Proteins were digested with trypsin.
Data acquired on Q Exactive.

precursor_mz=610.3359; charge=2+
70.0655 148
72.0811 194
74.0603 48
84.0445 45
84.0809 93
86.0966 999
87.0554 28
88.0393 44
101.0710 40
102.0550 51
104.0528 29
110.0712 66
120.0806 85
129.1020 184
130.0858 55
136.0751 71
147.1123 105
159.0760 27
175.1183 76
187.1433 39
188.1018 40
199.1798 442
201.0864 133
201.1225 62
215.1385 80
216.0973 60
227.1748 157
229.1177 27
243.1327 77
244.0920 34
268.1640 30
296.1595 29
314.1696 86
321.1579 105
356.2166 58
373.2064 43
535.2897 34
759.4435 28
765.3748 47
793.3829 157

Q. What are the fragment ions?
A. {"72.08": "Imm-V", "74.06": "Imm-T", "84.04": "Imm-E-H2O", "84.08": "Imm-K-NH3", "86.10": "Imm-L/I", "102.06": "Imm-E", "129.10": "y(1)-H2O", "130.09": "y(1)-NH3", "147.11": "y(1)", "187.14": "TI-CO internal", "199.18": "a(2)", "201.12": "VT internal", "215.14": "TI internal", "227.17": "b(2)", "229.12": "EV internal", "243.13": "IE internal", "321.16": "y(2)", "356.22": "b(3)", "535.29": "y(4)", "765.37": "y(6)"}

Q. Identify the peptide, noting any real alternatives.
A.
1. LIEVTETIC(pam)K (prob. 0.99)

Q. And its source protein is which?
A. Protein canopy homolog 3 (CNPY3, Q9BT09), residues 96 to 105.

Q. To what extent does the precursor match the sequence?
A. Theory gives m/z 610.3338; the error is then +3.5 ppm.

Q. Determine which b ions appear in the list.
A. b2 and b3.